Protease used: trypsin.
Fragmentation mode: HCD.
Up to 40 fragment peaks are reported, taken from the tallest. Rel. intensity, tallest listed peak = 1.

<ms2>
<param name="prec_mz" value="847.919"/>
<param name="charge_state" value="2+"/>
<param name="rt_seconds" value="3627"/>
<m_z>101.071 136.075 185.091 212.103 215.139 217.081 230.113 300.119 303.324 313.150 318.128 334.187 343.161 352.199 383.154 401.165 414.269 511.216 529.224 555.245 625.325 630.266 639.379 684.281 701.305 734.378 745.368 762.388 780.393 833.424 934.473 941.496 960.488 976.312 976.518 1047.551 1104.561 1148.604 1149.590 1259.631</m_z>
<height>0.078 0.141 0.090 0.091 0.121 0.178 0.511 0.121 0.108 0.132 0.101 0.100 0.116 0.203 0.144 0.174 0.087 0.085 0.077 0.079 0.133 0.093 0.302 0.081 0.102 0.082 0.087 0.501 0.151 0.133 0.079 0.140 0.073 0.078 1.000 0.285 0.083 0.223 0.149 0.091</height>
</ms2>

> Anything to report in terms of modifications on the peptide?
No, none to report.

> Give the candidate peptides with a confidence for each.
TDTTQTAPVTNNVHPV (confidence 0.99)

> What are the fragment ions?
* 976.52 = y9
* 230.11 = int. TQ
* 762.39 = y7-18
* 1047.55 = y10
* 1148.60 = y11
* 352.20 = y3
* 217.08 = b2
* 401.17 = b4-18
* 780.39 = y7
* 625.33 = int. PVTNNV
* 215.14 = y2
* 300.12 = b3-18
* 701.31 = b7-18
* 318.13 = b3
* 334.19 = y3-18
* 630.27 = b6-18
* 212.10 = int. TQ-18
* 1259.63 = y12-17
* 101.07 = Q immonium
* 529.22 = b5-18

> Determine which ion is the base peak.
The peak at m/z 976.518 is y9: the last 9 residues (PVTNNVHPV), charge 1+.

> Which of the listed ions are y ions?
y2, y3, y7, y9, y10 and y11.